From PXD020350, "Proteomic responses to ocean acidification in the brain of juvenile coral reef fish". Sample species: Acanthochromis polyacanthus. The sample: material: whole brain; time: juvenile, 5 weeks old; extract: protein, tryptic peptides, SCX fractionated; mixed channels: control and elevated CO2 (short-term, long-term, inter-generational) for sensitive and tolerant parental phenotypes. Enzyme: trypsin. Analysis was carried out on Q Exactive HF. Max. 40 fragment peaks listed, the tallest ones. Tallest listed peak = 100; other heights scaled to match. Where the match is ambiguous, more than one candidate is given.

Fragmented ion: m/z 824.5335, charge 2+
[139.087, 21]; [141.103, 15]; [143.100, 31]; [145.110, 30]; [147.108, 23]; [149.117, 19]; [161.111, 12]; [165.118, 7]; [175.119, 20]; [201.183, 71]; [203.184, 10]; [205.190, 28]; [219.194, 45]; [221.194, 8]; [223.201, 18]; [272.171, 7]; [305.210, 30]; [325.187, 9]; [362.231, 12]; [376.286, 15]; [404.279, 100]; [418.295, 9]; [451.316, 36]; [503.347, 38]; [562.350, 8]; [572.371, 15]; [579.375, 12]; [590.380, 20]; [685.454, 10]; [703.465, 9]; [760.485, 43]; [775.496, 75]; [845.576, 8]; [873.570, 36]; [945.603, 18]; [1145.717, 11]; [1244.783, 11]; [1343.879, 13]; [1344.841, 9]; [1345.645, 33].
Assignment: [+304.2054]-VVSIGIPVQK[+304.2054] [firm, 99%]
Modifications: an iTRAQ 8-plex tag on the N-terminus and an iTRAQ 8-plex tag on K10
Elemental formula: C62[13C]14H134N18[15N]2O19
Mass error: -1.2 ppm
Bonds covered: 8 of 9
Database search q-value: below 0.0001
From protein: Alanine--tRNA ligase (AARS, A0A3Q1FTP4)
Organism: Acanthochromis polyacanthus
Precursor neutral mass: 1647.052 Da
Order taken from the database: P7-V8
Marked peaks:
451.316 → y1 +K[+304.2054]
579.375 → y2 +Q
775.496 → y4 +PV
945.603 → y6 +GI
1145.717 → y8 +SI
1244.783 → y9 +V
404.279 → b1 +[+304.2054]-V
503.347 → b2 +V
590.380 → b3 +S
703.465 → b4 +I
760.485 → b5 +G
873.570 → b6 +I
562.350 → y2-NH3
572.371 → b3-H2O
685.454 → b4-H2O
376.286 → a1
845.576 → a6
325.187 → internal PVQ
305.210 → tag ion